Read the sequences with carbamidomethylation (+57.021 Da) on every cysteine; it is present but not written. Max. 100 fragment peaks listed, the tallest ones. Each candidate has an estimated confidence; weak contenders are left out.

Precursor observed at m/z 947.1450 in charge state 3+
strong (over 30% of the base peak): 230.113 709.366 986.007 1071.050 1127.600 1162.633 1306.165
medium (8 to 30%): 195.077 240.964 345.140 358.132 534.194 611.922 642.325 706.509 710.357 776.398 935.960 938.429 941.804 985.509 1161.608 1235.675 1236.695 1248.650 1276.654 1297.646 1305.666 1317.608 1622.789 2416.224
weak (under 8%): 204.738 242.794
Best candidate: TQDGGQIGIVTFANSDGLDKIGSNLYR
Probability correct: 0.90
Mods: none
Backbone bonds with an ion: 8 of 26
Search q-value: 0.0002
What each peak is: 709.366 is y6+, 1235.675 is y11+, 776.398 is y14++, 1622.789 is y15+, 935.960 is y17++, 985.509 is y18++, 1305.666 is y25++, 230.113 is b2+, 345.140 is b3+, 1161.608 is y10-NH3+, 710.357 is y13-H2O++

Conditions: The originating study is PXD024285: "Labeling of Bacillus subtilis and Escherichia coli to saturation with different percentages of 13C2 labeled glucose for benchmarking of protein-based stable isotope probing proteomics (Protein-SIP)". Organisms in this study: Escherichia coli and Bacillus subtilis subsp. subtilis 6051-HGW. The peptides result from digestion with trypsin. Mass spectrometer Q Exactive Plus, fragmentation HCD.